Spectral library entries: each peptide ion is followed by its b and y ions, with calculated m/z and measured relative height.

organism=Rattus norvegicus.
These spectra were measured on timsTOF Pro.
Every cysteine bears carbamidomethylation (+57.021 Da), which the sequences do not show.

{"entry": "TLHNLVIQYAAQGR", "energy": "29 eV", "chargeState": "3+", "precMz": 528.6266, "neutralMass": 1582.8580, "peak_list": [[431.236, 66.7, "y4"], [466.241, 15.6, "b4"], [502.273, 100.0, "y5"], [503.277, 42.2, "y9(2+)"], [579.325, 46.3, "b5"], [665.337, 36.7, "y6"], [678.393, 57.1, "b6"], [791.477, 35.4, "b7"], [793.395, 57.8, "y7"], [919.536, 43.5, "b8"]]}

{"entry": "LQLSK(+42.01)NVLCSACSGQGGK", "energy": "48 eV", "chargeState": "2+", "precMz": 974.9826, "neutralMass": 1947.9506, "peak_list": [[242.150, 71.9, "b2"], [261.156, 70.2, "y3"], [355.234, 49.1, "b3"], [389.214, 67.5, "y4"], [442.266, 44.7, "b4"], [446.236, 100.0, "y5"], [533.268, 40.4, "y6"], [612.372, 72.8, "b5"], [693.298, 57.9, "y7"], [726.414, 46.5, "b6"], [764.336, 55.3, "y8"], [825.483, 43.8, "b7"], [851.368, 85.1, "y9"], [938.567, 51.8, "b8"], [1011.398, 42.1, "y10"], [1098.598, 45.6, "b9"], [1124.482, 41.2, "y11"], [1185.630, 61.4, "b10"], [1223.551, 20.2, "y12"], [1256.667, 39.5, "b11"], [1337.594, 41.2, "y13"], [1507.699, 32.4, "y14"], [1594.731, 10.5, "y15"], [1688.809, 7.9, "b15"]]}

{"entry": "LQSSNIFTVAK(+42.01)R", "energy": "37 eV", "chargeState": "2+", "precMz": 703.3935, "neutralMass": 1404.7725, "peak_list": [[242.150, 93.7, "b2"], [329.182, 31.6, "b3"], [416.214, 48.1, "b4"], [416.262, 32.9, "y3"], [515.330, 41.8, "y4"], [530.257, 45.1, "b5"], [616.378, 33.3, "y5"], [643.341, 13.5, "b6"], [763.446, 100.0, "y6"], [876.530, 21.1, "y7"], [891.457, 4.6, "b8"], [990.525, 15.6, "b9"], [990.573, 38.0, "y8"], [1077.605, 15.6, "y9"], [1164.637, 33.8, "y10"], [1292.696, 13.5, "y11"]]}

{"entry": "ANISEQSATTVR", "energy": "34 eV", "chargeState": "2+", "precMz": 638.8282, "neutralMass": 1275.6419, "peak_list": [[634.352, 74.1, "y6"], [643.305, 40.2, "b6"], [762.410, 100.0, "y7"], [891.453, 56.2, "y8"], [978.485, 55.4, "y9"]]}

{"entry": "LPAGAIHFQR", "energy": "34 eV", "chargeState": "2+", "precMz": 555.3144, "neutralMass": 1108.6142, "peak_list": [[339.203, 31.6, "b4"], [410.240, 57.4, "b5"], [450.246, 55.5, "y3"], [587.305, 69.7, "y4"], [700.389, 30.3, "y5"], [771.426, 30.3, "y6"], [828.448, 32.9, "y7"], [899.485, 100.0, "y8"], [935.510, 22.6, "b9"], [996.537, 34.2, "y9"]]}

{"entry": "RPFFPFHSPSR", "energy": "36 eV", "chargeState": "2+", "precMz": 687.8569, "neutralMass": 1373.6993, "peak_list": [[359.204, 78.1, "y3"], [548.298, 34.4, "b4"], [583.295, 60.4, "y5"], [792.419, 92.7, "b6"], [827.416, 100.0, "y7"], [929.478, 50.0, "b7"], [1121.553, 40.6, "y9"], [1200.595, 27.1, "b10"], [1218.605, 64.6, "y10"]]}

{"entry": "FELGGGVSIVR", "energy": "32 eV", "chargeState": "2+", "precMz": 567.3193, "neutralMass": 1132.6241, "peak_list": [[277.118, 44.2, "b2"], [447.224, 55.8, "b4"], [474.303, 94.6, "y4"], [573.372, 38.1, "y5"], [630.393, 82.3, "y6"], [687.415, 69.4, "y7"], [744.436, 100.0, "y8"], [857.520, 65.3, "y9"], [986.563, 90.5, "y10"]]}

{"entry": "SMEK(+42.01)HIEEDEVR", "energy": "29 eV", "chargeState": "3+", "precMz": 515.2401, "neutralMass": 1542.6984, "peak_list": [[219.080, 48.9, "b2"], [274.187, 44.3, "y2"], [328.147, 42.6, "b5(2+)"], [403.230, 28.4, "y3"], [445.217, 36.9, "y7(2+)"], [513.732, 33.5, "b8(2+)"], [513.746, 100.0, "y8(2+)"], [518.257, 34.1, "y4"], [598.799, 24.4, "y9(2+)"], [647.299, 36.9, "y5"], [655.287, 32.4, "b5"], [663.320, 22.7, "y10(2+)"], [728.840, 25.6, "y11(2+)"], [776.342, 45.5, "y6"], [889.426, 28.4, "y7"], [897.413, 44.3, "b7"], [1026.456, 31.8, "b8"], [1026.485, 27.8, "y8"], [1141.483, 25.0, "b9"], [1196.591, 34.7, "y9"]]}

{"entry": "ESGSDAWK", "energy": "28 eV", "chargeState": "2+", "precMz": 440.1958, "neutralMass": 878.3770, "peak_list": [[333.192, 7.3, "y2"], [404.229, 22.1, "y3"], [519.256, 42.4, "y4"], [606.288, 32.3, "y5"], [663.310, 100.0, "y6"], [750.342, 18.6, "y7"]]}